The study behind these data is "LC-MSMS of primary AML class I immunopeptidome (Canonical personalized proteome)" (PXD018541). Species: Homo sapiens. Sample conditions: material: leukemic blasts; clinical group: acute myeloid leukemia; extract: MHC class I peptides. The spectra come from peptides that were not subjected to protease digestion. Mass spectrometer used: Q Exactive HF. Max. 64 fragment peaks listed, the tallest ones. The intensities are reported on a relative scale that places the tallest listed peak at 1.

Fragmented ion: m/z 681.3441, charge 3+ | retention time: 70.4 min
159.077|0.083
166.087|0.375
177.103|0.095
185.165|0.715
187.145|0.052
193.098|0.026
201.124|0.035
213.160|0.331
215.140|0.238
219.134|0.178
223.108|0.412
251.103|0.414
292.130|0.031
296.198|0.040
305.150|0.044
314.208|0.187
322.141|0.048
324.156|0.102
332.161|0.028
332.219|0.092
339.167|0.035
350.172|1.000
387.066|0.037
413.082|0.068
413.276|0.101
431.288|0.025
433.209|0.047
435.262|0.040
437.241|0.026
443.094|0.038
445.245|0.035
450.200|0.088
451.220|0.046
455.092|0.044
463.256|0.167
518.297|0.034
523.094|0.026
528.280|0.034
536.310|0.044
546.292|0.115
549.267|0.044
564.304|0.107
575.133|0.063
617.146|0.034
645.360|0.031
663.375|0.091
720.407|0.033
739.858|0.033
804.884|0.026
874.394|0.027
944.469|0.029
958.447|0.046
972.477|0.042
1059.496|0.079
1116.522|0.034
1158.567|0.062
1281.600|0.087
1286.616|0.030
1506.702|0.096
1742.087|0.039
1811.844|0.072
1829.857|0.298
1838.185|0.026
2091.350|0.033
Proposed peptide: VLTGYQVDKNKDDELTGF, probability 90%
Molecular formula: C90H140N22O32 | Share of listed intensity explained: 40% | Bond coverage: 7 of 17 | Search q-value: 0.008 | Neutral mass: 2041.010 Da | Order not shown by the fragments: V1-L2, G4-V7, D8-E14
Peak annotations: 166.087 y1 | 223.108 y2 | 324.156 y3 | 437.241 y4 | 1281.600 y11 | 1829.857 y16 | 213.160 b2 | 314.208 b3 | 1811.844 y16-H2O | 296.198 b3-H2O | 185.165 a2 | 322.141 internal TGY | 450.200 internal TGYQ